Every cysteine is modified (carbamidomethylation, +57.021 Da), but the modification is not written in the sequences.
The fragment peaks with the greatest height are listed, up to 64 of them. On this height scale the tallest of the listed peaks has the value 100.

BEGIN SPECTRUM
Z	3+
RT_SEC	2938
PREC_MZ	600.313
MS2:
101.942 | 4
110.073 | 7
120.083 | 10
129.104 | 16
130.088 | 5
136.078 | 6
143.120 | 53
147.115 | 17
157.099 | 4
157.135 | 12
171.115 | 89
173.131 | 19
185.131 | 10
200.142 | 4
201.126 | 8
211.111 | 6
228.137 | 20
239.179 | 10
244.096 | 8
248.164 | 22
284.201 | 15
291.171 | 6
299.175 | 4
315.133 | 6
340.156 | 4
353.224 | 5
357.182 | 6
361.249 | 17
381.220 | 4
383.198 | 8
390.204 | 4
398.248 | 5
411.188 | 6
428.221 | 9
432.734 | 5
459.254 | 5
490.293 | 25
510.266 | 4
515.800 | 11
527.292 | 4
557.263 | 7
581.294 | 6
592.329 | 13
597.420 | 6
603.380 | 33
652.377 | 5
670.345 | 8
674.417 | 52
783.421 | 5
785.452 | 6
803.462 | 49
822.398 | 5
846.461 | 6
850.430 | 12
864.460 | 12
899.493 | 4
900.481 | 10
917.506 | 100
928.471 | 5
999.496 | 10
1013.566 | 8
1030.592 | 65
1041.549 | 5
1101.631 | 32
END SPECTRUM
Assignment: VGEEGHVNLPDFTISGK
Probability correct: 90%
Also possible: nothing close
PTMs: none; Molecular formula: C79H123N21O27; Intensity explained: 10%; Cleavages seen: 6 of 16; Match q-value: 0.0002; Protein match: Bifunctional lysylphosphatidylglycerol flippase/synthetase MprF (mprF, A0AAW9K4I0); Position in protein: 626-642; Taxon: Carnobacterium maltaromaticum; Order not shown by the fragments: E3-L9, P10-D11, F12-I14, S15-G16
Explained peaks: 110.073 is imm(H), 120.083 is imm(F), 129.104 is a2, 130.088 is y1-NH3, 147.115 is y1, 157.099 is b2, 291.171 is y3, 432.734 is y8(2+), 652.377 is y6, 850.430 is y16(2+), 864.460 is y8
Apparently also in the isolation window: VALNEALEITK (2+), giving 171.115 is b2, 248.164 is y2, 284.201 is b3, 361.249 is y3, 398.248 is b4, 490.293 is y4, 527.292 is b5, 603.380 is y5, 674.417 is y6, 803.462 is y7, 917.506 is y8, 1030.592 is y9, 1101.631 is y10

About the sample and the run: Sample conditions: material: bacterial cells; medium: meat simulation medium; time: exponential growth phase. Enzyme used for proteolysis: trypsin. Fragmentation was carried out by HCD, with Q Exactive HF-X as the instrument.